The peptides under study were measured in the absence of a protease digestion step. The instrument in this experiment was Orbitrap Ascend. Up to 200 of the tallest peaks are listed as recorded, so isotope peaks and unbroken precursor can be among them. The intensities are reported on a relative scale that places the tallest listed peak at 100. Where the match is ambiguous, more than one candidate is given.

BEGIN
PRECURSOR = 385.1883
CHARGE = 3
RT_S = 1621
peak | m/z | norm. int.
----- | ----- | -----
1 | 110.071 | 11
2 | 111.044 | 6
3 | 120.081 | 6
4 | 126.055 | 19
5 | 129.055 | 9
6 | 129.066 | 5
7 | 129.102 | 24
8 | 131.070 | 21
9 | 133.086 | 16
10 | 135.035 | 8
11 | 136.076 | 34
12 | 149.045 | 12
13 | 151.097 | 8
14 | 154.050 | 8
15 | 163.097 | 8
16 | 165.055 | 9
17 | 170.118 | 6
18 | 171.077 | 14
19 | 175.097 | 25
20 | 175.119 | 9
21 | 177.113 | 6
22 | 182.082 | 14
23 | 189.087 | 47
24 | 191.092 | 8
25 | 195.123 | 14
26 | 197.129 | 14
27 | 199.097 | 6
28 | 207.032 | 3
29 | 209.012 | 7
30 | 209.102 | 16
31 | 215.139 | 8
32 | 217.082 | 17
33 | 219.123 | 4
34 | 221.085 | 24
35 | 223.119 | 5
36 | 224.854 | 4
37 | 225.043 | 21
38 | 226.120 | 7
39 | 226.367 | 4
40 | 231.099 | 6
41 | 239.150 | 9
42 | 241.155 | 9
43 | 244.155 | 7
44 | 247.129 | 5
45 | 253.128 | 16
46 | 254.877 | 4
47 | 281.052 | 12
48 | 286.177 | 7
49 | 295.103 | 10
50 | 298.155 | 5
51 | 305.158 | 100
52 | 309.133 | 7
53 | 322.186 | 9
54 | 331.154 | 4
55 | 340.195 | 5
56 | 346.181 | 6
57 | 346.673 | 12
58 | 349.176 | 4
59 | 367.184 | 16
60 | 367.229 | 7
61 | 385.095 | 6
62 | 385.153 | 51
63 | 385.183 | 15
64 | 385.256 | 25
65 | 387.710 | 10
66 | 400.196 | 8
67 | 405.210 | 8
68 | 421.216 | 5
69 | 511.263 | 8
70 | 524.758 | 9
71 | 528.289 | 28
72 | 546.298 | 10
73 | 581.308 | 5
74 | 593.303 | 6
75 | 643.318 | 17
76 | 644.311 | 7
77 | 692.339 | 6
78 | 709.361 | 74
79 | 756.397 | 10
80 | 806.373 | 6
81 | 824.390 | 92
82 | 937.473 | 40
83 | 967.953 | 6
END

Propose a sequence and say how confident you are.
SEIDQRDKY
How sure: confident

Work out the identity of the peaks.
[(136.076, "immonium Y"), (182.082, "y1"), (189.087, "a2"), (217.082, "b2"), (346.181, "y5-H2O^2"), (346.673, "y5-NH3^2"), (400.196, "int. DQR"), (524.758, "y8-H2O^2"), (528.289, "int. QRDK"), (581.308, "y4"), (692.339, "y5-NH3"), (709.361, "y5"), (806.373, "y6-H2O"), (824.390, "y6"), (937.473, "y7")]